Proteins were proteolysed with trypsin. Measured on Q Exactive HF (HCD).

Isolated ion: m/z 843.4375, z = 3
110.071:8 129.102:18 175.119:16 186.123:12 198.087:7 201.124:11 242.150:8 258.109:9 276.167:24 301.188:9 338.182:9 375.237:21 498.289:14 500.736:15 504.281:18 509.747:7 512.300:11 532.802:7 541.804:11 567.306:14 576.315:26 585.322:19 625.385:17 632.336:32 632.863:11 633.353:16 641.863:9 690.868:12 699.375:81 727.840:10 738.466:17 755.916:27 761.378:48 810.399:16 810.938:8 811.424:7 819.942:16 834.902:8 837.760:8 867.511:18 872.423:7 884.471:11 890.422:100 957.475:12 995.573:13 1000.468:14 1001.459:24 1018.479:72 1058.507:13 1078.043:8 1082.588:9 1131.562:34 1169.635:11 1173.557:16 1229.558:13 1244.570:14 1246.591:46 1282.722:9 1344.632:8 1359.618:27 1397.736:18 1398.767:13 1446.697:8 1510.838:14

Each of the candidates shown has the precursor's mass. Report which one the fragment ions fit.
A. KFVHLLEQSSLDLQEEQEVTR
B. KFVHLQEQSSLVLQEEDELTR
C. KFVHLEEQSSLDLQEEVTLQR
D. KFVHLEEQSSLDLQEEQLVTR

A. Looking at matched b and y ions, we get 30 for A, 5 for B, 5 for C and 5 for D.

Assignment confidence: confident
Assigned peaks: 175.119 y1 | 504.281 y4 | 632.336 y5 | 761.378 y6 | 890.422 y7 | 1018.479 y8 | 509.747 y8^2+ | 1131.562 y9 | 1246.591 y10 | 1446.697 y12 | 276.167 b2 | 375.237 b3 | 512.300 b4 | 625.385 b5 | 738.466 b6 | 867.511 b7 | 995.573 b8 | 498.289 b8^2+ | 1082.588 b9 | 541.804 b9^2+ | 1169.635 b10 | 585.322 b10^2+ | 1282.722 b11 | 641.863 b11^2+ | 1397.736 b12 | 699.375 b12^2+ | 1510.838 b13 | 755.916 b13^2+ | 819.942 b14^2+ | 884.471 b15^2+ | 872.423 y7-H2O | 1000.468 y8-H2O | 1001.459 y8-NH3 | 500.736 y8-H2O^2+ | 1229.558 y10-NH3 | 532.802 b9-H2O^2+ | 576.315 b10-H2O^2+ | 632.863 b11-H2O^2+ | 633.353 b11-NH3^2+ | 690.868 b12-NH3^2+ | 810.938 b14-H2O^2+ | 811.424 b14-NH3^2+ | 837.760 precursor-NH3^3+ | 201.124 internal SL | 242.150 internal LQ | 258.109 internal EQ | 110.071 H immonium